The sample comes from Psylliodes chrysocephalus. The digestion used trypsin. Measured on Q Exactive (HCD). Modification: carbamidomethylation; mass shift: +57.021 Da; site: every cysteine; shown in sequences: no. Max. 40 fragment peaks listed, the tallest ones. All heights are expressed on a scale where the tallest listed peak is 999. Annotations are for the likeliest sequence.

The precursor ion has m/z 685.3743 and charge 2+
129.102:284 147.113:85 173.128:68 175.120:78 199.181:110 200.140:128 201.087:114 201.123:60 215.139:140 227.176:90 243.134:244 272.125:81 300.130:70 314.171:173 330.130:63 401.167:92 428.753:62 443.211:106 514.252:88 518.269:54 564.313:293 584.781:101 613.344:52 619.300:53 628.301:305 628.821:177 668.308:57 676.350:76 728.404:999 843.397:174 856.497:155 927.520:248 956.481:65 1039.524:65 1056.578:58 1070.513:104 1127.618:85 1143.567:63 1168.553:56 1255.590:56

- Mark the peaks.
  y1 (175.120); int(AK) (200.140); int(EA) (201.087); a2 (215.139); b2 (243.134); int(AEA) (272.125); b3 (314.171); int(EAE) (330.130); int(EAEA) (401.167); y7++ (428.753); b4 (443.211); b5 (514.252); y4 (518.269); y10++ (564.313); y5-H2O (613.344); y6 (728.404); y7 (856.497); y9 (1056.578); y10 (1127.618)

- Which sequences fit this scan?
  {"IEAEAKPITNQR": "99%"}

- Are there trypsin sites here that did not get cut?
  None were missed.

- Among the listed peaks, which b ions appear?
  b2, b3, b4 and b5.

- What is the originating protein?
  Bleomycin hydrolase (PSYICH_LOCUS9097, A0A9P0CQS6), residues 62 to 73.